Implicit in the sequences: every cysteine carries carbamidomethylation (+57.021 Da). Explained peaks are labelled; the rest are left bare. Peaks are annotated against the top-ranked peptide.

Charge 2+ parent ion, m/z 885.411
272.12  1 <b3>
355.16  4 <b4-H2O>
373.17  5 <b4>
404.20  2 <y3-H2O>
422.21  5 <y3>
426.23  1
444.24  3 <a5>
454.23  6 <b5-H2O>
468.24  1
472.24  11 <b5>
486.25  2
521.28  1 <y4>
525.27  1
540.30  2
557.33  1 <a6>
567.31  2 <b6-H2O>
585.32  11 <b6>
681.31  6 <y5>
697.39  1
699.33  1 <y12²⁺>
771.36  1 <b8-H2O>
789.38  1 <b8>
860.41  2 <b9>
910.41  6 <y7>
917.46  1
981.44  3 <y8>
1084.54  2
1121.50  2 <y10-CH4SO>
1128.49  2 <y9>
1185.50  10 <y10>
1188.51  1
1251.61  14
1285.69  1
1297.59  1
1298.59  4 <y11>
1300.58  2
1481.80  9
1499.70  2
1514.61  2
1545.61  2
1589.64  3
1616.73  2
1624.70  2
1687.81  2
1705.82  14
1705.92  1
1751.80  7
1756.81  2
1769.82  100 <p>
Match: VGDTVLGM(+15.99)ATQCVQM(+15.99)K
Match confidence: very strong
Modifications: oxidation on M8 and oxidation on M15
Matched intensity: 71%
Backbone bonds with an ion: 10 of 15
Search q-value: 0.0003
Source protein: Protein argonaute-2 (Ago2, Q8CJG0)
Protein positions: 536-551
Taxon: Mus musculus

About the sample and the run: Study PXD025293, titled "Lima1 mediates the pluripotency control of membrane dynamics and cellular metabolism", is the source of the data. Species sampled: Mus musculus. Digested with trypsin. Recorded on timsTOF Pro. Where isotope peaks gave a fragment's charge, it was converted to its singly charged m/z.